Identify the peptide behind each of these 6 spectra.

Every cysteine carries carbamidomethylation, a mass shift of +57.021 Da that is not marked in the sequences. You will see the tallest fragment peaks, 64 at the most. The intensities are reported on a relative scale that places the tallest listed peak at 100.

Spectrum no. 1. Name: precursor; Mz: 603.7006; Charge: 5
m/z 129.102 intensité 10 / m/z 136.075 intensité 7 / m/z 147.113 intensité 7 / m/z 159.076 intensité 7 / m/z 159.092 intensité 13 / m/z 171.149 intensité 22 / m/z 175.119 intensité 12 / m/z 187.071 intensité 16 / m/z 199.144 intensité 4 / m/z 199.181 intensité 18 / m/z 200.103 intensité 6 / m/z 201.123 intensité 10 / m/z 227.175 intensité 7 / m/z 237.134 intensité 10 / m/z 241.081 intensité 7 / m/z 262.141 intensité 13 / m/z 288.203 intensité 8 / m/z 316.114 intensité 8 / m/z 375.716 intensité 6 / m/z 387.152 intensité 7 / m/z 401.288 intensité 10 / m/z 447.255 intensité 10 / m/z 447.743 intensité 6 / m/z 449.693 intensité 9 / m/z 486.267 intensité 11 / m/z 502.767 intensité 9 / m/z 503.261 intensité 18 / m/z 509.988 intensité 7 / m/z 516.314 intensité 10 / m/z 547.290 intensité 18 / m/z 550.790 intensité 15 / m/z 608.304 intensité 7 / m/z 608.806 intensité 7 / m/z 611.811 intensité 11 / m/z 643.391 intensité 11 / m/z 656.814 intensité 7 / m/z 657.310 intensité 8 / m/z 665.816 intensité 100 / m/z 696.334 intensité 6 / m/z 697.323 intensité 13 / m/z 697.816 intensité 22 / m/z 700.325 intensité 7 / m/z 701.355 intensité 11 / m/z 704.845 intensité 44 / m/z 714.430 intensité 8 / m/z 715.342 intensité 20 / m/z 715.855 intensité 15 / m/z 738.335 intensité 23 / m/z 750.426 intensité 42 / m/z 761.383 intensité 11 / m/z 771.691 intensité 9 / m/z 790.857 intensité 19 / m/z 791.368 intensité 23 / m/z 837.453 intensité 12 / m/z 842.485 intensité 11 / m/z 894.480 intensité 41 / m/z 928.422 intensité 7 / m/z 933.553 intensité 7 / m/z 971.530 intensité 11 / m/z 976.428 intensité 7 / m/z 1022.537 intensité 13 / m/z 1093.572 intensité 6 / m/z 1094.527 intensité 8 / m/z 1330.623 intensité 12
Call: VHPM[Oxidation]ILAQEEDDVLGEEAQGSPHDIIR [0.90]
Molecular formula: C128H204N36O46S; Error: +7.1 ppm; Residues the ladder does not order: V1-H2, P3-D12, G15-E16, P22-H23
What each peak is: 175.119 -> y1, 237.134 -> b2, 288.203 -> y2, 316.114 -> internal-GEE, 375.716 -> y6^2, 387.152 -> internal-QEE, 401.288 -> y3, 447.743 -> y8^2, 502.767 -> y9-18^2, 503.261 -> y9-17^2, 516.314 -> y4, 547.290 -> y10^2, 611.811 -> y11^2, 643.391 -> b6-64, 696.334 -> y13-17^2, 697.816 -> b12^2, 704.845 -> y13^2, 714.430 -> b7-64, 750.426 -> y6, 761.383 -> y14^2, 837.453 -> y7, 842.485 -> b8-64, 894.480 -> y8, 971.530 -> b9-64, 1022.537 -> y9, 1093.572 -> y10, 1330.623 -> b12-64

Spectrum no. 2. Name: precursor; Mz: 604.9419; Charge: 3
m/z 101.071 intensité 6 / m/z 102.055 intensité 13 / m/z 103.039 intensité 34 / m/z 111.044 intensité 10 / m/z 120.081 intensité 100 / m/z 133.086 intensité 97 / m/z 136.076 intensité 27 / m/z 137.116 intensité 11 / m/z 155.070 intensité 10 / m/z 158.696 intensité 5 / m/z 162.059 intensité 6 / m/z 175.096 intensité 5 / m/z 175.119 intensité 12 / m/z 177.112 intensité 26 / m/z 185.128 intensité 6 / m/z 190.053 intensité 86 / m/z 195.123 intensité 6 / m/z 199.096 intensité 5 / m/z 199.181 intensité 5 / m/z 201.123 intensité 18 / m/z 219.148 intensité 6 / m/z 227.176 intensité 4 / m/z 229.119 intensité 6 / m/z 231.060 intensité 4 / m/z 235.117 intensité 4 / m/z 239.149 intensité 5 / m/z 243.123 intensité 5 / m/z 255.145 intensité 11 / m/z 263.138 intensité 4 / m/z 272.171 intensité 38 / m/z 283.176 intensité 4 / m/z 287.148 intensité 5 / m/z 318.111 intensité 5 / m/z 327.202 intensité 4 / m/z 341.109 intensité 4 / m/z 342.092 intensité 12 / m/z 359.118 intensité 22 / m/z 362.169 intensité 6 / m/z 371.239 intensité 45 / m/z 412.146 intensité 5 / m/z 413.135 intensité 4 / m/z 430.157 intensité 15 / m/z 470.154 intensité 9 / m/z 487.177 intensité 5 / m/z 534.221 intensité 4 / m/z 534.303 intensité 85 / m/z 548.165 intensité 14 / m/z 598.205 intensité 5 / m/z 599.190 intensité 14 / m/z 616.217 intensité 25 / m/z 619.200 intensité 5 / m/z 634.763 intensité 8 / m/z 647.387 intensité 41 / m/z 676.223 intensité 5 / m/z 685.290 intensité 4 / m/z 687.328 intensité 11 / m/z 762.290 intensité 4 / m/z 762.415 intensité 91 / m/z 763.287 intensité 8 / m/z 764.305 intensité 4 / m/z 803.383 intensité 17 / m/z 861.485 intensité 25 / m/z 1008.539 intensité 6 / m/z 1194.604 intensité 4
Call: [Carbamyl]-M[Oxidation]QNDAGEFVDLYVPR [0.90]
Molecular formula: C78H117N21O27S; Error: -6.0 ppm; Residues the ladder does not order: M1-A5, G6-E7
What each peak is: 101.071 -> imm. Q, 102.055 -> imm. E, 120.081 -> imm. F, 136.076 -> imm. Y, 175.119 -> y1, 201.123 -> internal-DL-28, 229.119 -> internal-DL, 255.145 -> y2-17, 263.138 -> internal-YV, 272.171 -> y2, 362.169 -> internal-FVD, 371.239 -> y3, 534.303 -> y4, 647.387 -> y5, 762.415 -> y6, 803.383 -> y14-17^2, 861.485 -> y7, 1008.539 -> y8, 1194.604 -> y10

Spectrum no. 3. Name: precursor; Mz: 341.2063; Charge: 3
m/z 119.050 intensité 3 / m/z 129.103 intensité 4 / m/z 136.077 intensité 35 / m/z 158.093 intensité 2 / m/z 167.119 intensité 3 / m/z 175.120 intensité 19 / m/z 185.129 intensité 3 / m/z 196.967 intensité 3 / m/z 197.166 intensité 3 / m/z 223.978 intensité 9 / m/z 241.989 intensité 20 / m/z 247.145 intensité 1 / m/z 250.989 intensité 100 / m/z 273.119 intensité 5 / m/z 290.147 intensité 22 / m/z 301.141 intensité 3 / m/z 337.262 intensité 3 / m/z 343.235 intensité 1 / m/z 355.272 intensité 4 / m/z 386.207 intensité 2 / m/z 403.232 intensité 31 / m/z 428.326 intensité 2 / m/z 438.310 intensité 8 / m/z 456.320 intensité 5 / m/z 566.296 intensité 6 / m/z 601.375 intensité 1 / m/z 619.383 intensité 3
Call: KLLTYLDR [0.99]
Molecular formula: C47H80N12O13; Error: +0.3 ppm; Residues the ladder does not order: K1-L3
What each peak is: 136.077 -> imm. Y, 158.093 -> y1-17, 175.120 -> y1, 273.119 -> y2-17, 290.147 -> y2, 337.262 -> b3-18, 355.272 -> b3, 386.207 -> y3-17, 403.232 -> y3, 428.326 -> a4, 438.310 -> b4-18, 456.320 -> b4, 566.296 -> y4, 601.375 -> b5-18, 619.383 -> b5

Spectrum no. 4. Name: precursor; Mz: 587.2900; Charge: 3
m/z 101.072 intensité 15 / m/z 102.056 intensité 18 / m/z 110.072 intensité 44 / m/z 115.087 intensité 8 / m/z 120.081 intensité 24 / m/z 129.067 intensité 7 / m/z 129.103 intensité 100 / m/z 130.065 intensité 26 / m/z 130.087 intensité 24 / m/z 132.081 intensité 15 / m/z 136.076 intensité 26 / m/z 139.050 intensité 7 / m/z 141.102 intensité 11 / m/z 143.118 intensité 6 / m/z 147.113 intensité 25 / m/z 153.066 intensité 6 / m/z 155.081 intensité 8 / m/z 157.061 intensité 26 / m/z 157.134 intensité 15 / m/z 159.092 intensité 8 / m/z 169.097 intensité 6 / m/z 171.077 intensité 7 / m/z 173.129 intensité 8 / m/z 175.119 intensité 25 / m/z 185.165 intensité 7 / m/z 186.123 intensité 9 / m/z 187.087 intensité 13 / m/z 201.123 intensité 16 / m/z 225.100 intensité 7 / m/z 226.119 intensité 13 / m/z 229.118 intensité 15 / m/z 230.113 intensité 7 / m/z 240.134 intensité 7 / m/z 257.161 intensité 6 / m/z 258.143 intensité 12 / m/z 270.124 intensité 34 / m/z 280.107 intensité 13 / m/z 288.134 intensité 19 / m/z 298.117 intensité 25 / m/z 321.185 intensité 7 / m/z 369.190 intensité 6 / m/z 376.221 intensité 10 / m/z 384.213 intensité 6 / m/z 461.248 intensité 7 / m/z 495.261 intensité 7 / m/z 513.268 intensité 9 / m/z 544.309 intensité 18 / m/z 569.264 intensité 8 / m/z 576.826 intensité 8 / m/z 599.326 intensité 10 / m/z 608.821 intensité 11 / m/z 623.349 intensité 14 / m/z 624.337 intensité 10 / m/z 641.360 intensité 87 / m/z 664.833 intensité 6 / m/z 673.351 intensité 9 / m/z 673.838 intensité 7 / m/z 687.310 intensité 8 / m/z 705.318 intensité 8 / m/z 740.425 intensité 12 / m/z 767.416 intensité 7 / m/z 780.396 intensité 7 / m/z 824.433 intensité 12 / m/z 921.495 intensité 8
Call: EWVESM[Oxidation]GGKVPPATQK [0.90]
Molecular formula: C77H122N20O25S; Error: -7.3 ppm; Residues the ladder does not order: E1-V3, S5-K9, P12-A13, T14-Q15
What each peak is: 101.072 -> imm. Q, 102.056 -> a1, 129.103 -> y1-18, 130.087 -> y1-17, 147.113 -> y1, 159.092 -> imm. W, 257.161 -> y2-18, 258.143 -> y2-17, 288.134 -> a2, 298.117 -> b2-18, 321.185 -> y6^2, 376.221 -> y3, 544.309 -> y5, 576.826 -> y12-64^2, 608.821 -> y12^2, 623.349 -> y6-18, 624.337 -> y6-17, 641.360 -> y6, 664.833 -> y13-17^2, 673.351 -> y13^2, 740.425 -> y7

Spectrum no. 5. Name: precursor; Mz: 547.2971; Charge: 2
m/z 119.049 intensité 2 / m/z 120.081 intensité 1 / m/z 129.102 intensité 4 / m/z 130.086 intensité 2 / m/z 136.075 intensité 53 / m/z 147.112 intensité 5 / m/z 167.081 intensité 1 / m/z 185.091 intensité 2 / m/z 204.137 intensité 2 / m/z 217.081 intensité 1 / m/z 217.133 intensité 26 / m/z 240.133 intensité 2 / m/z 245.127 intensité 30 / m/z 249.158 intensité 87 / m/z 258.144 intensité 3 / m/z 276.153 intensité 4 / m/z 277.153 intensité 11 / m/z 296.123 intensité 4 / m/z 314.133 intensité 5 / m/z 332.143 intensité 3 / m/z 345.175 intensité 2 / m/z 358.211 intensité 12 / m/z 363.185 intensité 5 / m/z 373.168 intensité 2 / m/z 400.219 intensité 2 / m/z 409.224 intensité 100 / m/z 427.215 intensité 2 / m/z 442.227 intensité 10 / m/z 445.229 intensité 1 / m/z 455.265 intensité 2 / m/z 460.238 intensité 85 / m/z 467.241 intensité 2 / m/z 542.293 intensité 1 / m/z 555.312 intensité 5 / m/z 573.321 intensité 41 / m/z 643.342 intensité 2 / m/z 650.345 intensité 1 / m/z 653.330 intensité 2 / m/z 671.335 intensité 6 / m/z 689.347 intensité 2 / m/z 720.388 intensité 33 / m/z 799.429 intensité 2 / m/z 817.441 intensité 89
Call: YIPFLPSEK [0.99]
Molecular formula: C54H80N10O14; Error: -5.4 ppm; Residues the ladder does not order: Y1-I2
What each peak is: 120.081 -> imm. F, 129.102 -> y1-18, 130.086 -> y1-17, 136.075 -> imm. Y, 147.112 -> y1, 167.081 -> internal-PS-18, 185.091 -> internal-PS, 217.081 -> internal-SE, 217.133 -> internal-PF-28, 245.127 -> internal-PF, 249.158 -> a2, 258.144 -> y2-18, 276.153 -> y2, 277.153 -> b2, 296.123 -> internal-PSE-18, 314.133 -> internal-PSE, 345.175 -> y3-18, 358.211 -> internal-IPF, 363.185 -> y3, 400.219 -> y7-18^2, 409.224 -> y7^2, 427.215 -> internal-LPSE, 442.227 -> y4-18, 455.265 -> internal-PFLP, 460.238 -> y4, 542.293 -> internal-PFLPS, 555.312 -> y5-18, 573.321 -> y5, 671.335 -> internal-PFLPSE, 720.388 -> y6, 799.429 -> y7-18, 817.441 -> y7

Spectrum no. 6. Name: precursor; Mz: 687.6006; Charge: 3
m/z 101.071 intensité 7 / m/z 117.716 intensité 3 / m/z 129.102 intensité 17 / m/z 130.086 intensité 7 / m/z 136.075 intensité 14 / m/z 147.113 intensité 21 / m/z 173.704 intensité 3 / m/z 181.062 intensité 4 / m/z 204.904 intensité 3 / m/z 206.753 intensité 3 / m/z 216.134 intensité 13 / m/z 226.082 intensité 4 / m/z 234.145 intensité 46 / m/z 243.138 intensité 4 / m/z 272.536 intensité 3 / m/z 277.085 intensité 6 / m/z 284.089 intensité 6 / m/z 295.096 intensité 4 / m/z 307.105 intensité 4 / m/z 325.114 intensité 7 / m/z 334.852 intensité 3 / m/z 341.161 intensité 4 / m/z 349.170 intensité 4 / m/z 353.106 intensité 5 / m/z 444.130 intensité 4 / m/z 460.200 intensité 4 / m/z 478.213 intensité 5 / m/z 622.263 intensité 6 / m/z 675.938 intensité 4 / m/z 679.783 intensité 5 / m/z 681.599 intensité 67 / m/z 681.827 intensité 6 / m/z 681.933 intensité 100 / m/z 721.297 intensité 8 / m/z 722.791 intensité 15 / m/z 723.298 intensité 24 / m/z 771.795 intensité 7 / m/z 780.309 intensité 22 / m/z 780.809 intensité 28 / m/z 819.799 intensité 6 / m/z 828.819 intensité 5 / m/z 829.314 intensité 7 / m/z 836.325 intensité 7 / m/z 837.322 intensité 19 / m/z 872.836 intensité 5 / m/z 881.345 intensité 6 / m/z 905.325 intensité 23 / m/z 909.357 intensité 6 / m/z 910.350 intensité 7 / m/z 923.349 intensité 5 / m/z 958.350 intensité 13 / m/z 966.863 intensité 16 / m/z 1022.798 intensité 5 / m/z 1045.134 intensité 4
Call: QN[Deamidated]GSNDSDRYSDNEEDSK [0.98]
Molecular formula: C78H117N25O41; Error: -1.9 ppm; Residues the ladder does not order: G3-S4, S7-Y10, N13-E14
What each peak is: 101.071 -> a1, 129.102 -> y1-18, 130.086 -> y1-17, 136.075 -> imm. Y, 147.113 -> y1, 216.134 -> y2-18, 226.082 -> b2-18, 234.145 -> y2, 284.089 -> b3-17, 349.170 -> y3, 460.200 -> y4-18, 478.213 -> y4, 681.599 -> prec-18^3, 681.933 -> prec-17^3, 721.297 -> y6, 722.791 -> y12^2, 723.298 -> y12^2 13C, 771.795 -> y13-17^2, 780.309 -> y13^2, 780.809 -> y13^2 13C, 828.819 -> y14-17^2, 829.314 -> y14-17^2 13C, 836.325 -> y7, 837.322 -> y14^2, 905.325 -> b16-18^2, 909.357 -> y16^2, 923.349 -> y8, 958.350 -> b9-17, 966.863 -> y17^2

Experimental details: Species: Homo sapiens. The proteins had been digested by trypsin. Peptides were fragmented with HCD.